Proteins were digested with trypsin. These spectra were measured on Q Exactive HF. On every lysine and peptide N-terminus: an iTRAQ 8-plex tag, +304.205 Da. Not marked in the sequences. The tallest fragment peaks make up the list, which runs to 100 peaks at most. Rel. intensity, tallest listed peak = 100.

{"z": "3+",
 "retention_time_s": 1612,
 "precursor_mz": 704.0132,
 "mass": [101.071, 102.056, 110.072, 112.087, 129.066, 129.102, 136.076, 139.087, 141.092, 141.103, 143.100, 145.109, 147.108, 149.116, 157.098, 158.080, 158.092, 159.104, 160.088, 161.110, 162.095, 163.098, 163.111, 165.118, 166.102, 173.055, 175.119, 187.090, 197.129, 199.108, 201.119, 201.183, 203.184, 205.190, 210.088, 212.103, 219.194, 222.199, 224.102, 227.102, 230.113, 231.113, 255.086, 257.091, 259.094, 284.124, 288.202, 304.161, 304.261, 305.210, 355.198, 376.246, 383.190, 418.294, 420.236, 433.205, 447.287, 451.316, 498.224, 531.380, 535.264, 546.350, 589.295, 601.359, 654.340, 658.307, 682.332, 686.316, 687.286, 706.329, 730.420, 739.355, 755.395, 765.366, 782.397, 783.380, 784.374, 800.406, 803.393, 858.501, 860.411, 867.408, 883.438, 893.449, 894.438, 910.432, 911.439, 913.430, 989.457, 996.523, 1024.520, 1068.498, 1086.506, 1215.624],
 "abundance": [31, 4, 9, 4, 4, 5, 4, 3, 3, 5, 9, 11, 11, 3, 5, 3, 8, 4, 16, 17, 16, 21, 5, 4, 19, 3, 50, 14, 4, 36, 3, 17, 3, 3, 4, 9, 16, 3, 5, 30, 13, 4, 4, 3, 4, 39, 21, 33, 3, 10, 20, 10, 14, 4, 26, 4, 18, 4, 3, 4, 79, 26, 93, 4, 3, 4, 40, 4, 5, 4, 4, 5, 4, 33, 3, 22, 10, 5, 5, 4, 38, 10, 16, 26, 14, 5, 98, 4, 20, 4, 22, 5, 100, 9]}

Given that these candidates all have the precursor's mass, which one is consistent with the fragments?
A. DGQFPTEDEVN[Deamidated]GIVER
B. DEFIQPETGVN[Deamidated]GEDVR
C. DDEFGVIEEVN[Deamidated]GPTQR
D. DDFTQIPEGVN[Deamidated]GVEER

Candidate D: DDFTQIPEGVN[Deamidated]GVEER. Ion types: b and y; matched: 3 for A, 2 for B, 3 for C and 14 for D.

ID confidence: secure, 98%
Fragment assignments: y10 1086.506; b5 911.439; y5 589.295; b2 535.264; y1 175.119; b3 682.332; int PEG 284.124; y8 860.411; int PE-CO 199.108; y2 304.161; b4-H2O 765.366; Q immonium 101.071; int PE 227.102; b1 420.236; b4 783.380; b6 1024.520; y9 989.457; int PEGV 383.190; int TQ 230.113; cleaved tag 305.210; int TQ-H2O 212.103; y1-NH3 158.092; y6-NH3 687.286; y7 803.393; int GV-CO 129.102; y10-H2O 1068.498; int GV 157.098; R-NH3 immonium 112.087; y6-H2O 686.316; int EE 259.094; y13-NH3 2+ 706.329; y3 433.205; a6 996.523; E immonium 102.056; int N[Deamidated]G 173.055; a3 654.340